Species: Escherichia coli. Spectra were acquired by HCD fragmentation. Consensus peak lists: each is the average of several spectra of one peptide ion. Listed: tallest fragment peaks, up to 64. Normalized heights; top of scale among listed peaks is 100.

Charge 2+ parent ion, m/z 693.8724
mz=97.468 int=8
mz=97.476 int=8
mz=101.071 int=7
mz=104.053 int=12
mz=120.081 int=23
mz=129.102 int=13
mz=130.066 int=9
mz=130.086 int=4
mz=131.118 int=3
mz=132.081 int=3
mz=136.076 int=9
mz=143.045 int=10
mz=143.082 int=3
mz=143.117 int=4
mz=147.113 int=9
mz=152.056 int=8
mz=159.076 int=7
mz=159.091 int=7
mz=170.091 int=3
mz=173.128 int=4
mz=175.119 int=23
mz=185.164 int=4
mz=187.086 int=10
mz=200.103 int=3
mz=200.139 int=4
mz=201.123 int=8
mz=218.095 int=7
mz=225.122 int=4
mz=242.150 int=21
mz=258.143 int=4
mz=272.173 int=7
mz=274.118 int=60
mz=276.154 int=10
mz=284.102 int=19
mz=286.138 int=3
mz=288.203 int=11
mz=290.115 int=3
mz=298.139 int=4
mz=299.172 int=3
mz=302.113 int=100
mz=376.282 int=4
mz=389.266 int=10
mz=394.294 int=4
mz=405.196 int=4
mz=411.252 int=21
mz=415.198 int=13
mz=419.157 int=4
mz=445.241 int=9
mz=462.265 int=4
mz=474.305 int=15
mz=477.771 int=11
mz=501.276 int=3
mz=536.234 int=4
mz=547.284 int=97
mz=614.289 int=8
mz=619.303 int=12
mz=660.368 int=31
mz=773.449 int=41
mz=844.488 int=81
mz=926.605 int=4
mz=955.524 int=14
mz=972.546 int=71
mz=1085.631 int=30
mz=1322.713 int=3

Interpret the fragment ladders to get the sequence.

Precursor record: m/z 693.8724 | charge 2+ | neutral mass 1385.730 Da.

y ladder (C-terminus first), start = water + proton (19.018):
y1 175.119: +156.101 = R
y2 288.203: +113.084 = L/I
y4 474.305: +186.102 = possibly S + V (order not shown)
y? 660.368: +186.063 = possibly W, or A + D, or E + G (order not shown)
y? 773.449: +113.081 = L/I
y? 844.488: +71.039 = A
y? 972.546: +128.058 = Q
y? 1085.631: +113.085 = L/I
Difference between MH+ and the last y ion: 301.11 = possibly D + W (order not shown)

b fragments, read from the N-terminus, starting with one proton (1.007):
b2 302.113: +301.106 = possibly D + W (order not shown)
b3 415.198: +113.085 = L/I
b5 614.289: +199.091 = possibly A + Q (order not shown)

Together the steps give [301.106 Da]LQAL[186.063 Da][186.102 Da]LR, with each open stretch written as its mass. Any L could be I.

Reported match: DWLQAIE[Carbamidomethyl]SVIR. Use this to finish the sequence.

DW weighs 301.106, for the gap of 301.106.
E[Carbamidomethyl] weighs 186.064, for the gap of 186.063.
SV weighs 186.100, for the gap of 186.102.
The peptide's calculated mass is 1385.730 Da.

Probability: 0.99
Identified fragments: 101.071 (imm(Q)), 159.091 (imm(W)), 175.119 (y1), 200.103 (int. QA), 242.150 (int. LQ), 274.118 (a2), 284.102 (b2-18), 288.203 (y2), 302.113 (b2), 415.198 (b3), 474.305 (y4), 477.771 (y8-18^2), 614.289 (b5), 660.368 (y5), 773.449 (y6), 844.488 (y7), 955.524 (y8-17), 972.546 (y8), 1085.631 (y9)